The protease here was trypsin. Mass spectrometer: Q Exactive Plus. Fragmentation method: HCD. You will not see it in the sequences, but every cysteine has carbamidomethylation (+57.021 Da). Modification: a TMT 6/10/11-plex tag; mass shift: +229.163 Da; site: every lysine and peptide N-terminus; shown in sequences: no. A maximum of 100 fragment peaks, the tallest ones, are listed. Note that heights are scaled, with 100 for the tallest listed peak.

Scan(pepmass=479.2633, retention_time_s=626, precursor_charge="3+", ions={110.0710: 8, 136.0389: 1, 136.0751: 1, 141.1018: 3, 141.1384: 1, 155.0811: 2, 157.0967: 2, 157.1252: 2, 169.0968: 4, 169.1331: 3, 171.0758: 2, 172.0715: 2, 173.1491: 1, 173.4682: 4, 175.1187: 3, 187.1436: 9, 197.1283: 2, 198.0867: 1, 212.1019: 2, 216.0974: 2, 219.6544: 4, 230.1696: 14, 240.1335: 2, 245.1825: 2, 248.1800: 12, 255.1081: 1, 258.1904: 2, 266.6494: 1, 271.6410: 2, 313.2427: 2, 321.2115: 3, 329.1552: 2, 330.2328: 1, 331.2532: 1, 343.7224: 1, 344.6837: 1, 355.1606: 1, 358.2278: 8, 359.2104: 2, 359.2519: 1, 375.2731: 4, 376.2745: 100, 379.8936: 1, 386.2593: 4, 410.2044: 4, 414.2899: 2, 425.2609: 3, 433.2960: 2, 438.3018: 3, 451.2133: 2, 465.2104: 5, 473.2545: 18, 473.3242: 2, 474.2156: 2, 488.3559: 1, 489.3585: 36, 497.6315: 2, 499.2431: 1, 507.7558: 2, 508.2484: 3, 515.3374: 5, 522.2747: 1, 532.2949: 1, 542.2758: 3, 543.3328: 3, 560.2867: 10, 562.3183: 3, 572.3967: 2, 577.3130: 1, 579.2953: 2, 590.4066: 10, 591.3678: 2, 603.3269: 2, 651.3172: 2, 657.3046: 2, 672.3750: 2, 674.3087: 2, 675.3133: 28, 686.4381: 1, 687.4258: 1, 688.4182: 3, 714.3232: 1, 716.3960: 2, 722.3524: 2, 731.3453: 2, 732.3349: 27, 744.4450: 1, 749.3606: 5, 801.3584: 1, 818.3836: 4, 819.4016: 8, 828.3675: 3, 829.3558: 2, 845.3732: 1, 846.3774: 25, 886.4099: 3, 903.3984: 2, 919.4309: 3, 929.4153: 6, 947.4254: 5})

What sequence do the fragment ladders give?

The precursor is at m/z 479.2633, its charge is 3+, and its neutral mass is 1434.768 Da.

y-ion ladder, read starting at the C-terminus, from H2O plus a proton (19.018):
y1 376.2745: +357.2567 = K(+229.16)
y2 489.3585: +113.0840 = L/I
y3 590.4066: +101.0481 = T
MH+ minus the last y ion: 845.37 = an open gap

b series, read from the N-terminus, beginning at a proton (1.007):
b1 358.2278: +357.2205 = Q with the terminal +229.16
b2 473.2545: +115.0267 = D
b3 560.2867: +87.0322 = S
b4 675.3133: +115.0266 = D
b5 732.3349: +57.0216 = G
b6 846.3774: +114.0425 = N
b7 947.4254: +101.0480 = T
(MH+ - H2O) less the final b ion: 470.34 = a gap, perhaps K(+229.16) + L/I

The matched peptide is QDSDGNTIK, calculated mass 1434.772 Da. These steps cannot tell L from I.

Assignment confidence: 0.99
What each peak is: 172.0715 int GN | 198.0867 int NT-H2O | 216.0974 int NT | 230.1696 intact tag | 245.1825 y2(2+) | 330.2328 a1 | 343.7224 y4-H2O(2+) | 358.2278 b1 | 359.2519 y1-NH3 | 376.2745 y1 | 473.2545 b2 | 489.3585 y2 | 532.2949 a3 | 542.2758 b3-H2O | 560.2867 b3 | 572.3967 y3-H2O | 590.4066 y3 | 657.3046 b4-H2O | 675.3133 b4 | 686.4381 y4-H2O | 687.4258 y4-NH3 | 714.3232 b5-H2O | 732.3349 b5 | 744.4450 y5-NH3 | 818.3836 a6 | 828.3675 b6-H2O | 829.3558 b6-NH3 | 846.3774 b6 | 919.4309 a7 | 929.4153 b7-H2O | 947.4254 b7